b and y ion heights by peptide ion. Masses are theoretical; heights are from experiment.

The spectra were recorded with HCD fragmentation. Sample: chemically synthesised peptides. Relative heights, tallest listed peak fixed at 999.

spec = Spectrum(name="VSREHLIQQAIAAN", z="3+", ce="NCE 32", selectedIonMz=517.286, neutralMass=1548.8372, ions={
    133.061: (614, "y1"),
    172.108: (6, "b3++"),
    187.108: (18, "b2"),
    204.098: (150, "y2"),
    275.135: (29, "y3"),
    305.159: (6, "b5++"),
    343.209: (5, "b3"),
    361.701: (47, "b6++"),
    388.219: (14, "y4"),
    418.243: (32, "b7++"),
    472.251: (7, "b4"),
    482.272: (185, "b8++"),
    546.301: (637, "b9++"),
    581.820: (999, "b10++"),
    609.310: (39, "b5"),
    638.362: (142, "b11++"),
    673.881: (79, "b12++"),
    709.399: (9, "b13++"),
    722.394: (44, "b6"),
    835.478: (85, "b7"),
    963.537: (40, "b8"),
    1091.596: (6, "b9"),
    1162.633: (20, "b10")
})

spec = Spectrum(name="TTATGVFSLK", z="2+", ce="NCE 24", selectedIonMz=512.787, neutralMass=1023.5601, ions={
    147.113: (25, "y1"),
    203.103: (391, "b2"),
    260.197: (10, "y2"),
    274.140: (33, "b3"),
    347.229: (28, "y3"),
    375.187: (53, "b4"),
    411.740: (30, "y8++"),
    462.263: (32, "y9++"),
    494.297: (59, "y4"),
    531.277: (8, "b6"),
    593.366: (32, "y5"),
    650.387: (240, "y6"),
    751.435: (344, "y7"),
    822.472: (999, "y8"),
    923.520: (60, "y9")
})

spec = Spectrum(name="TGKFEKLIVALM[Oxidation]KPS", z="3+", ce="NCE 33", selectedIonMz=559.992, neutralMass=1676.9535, ions={
    106.050: (23, "y1"),
    159.076: (189, "b2"),
    203.103: (980, "y2"),
    287.171: (187, "b3"),
    296.162: (113, "y5++"),
    331.198: (504, "y3"),
    331.681: (75, "y6++"),
    346.192: (100, "b6++"),
    381.215: (108, "y7++"),
    402.734: (644, "b7++"),
    434.240: (308, "b4"),
    437.757: (31, "y8++"),
    459.276: (515, "b8++"),
    478.233: (377, "y4"),
    508.811: (123, "b9++"),
    544.329: (147, "b10++"),
    558.346: (35, "y10++"),
    563.282: (404, "b5"),
    591.317: (526, "y5"),
    600.871: (33, "b11++"),
    622.868: (15, "y11++"),
    662.354: (999, "y6"),
    674.389: (35, "b12++"),
    691.377: (330, "b6"),
    696.402: (80, "y12++"),
    738.436: (19, "b13++"),
    760.449: (39, "y13++"),
    761.423: (635, "y7"),
    788.960: (14, "y14++"),
    804.461: (590, "b7"),
    874.507: (154, "y8"),
    917.545: (221, "b8"),
    987.591: (35, "y9"),
    1016.614: (53, "b9"),
    1087.651: (54, "b10"),
    1200.735: (27, "b11")
})

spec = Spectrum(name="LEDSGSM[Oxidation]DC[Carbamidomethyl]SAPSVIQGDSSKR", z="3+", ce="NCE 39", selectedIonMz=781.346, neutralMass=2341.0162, ions={
    175.119: (623, "y1"),
    243.134: (368, "b2"),
    303.214: (101, "y2"),
    358.161: (147, "b3"),
    390.246: (66, "y3"),
    445.193: (47, "b4"),
    445.738: (77, "y8++"),
    477.278: (999, "y4"),
    587.315: (97, "y11++"),
    592.305: (147, "y5"),
    649.326: (793, "y6"),
    777.385: (864, "y7"),
    890.469: (655, "y8"),
    989.537: (142, "y9"),
    1076.569: (229, "y10"),
    1173.622: (851, "y11"),
    1244.659: (84, "y12"),
    1331.691: (86, "y13")
})

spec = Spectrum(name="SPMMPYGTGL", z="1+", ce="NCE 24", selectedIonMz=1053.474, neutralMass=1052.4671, ions={
    316.133: (39, "b3"),
    447.173: (63, "b4"),
    607.309: (999, "y6"),
    707.289: (108, "b6"),
    738.349: (161, "y7"),
    764.311: (86, "b7"),
    865.358: (159, "b8"),
    869.390: (40, "y8"),
    966.442: (40, "y9")
})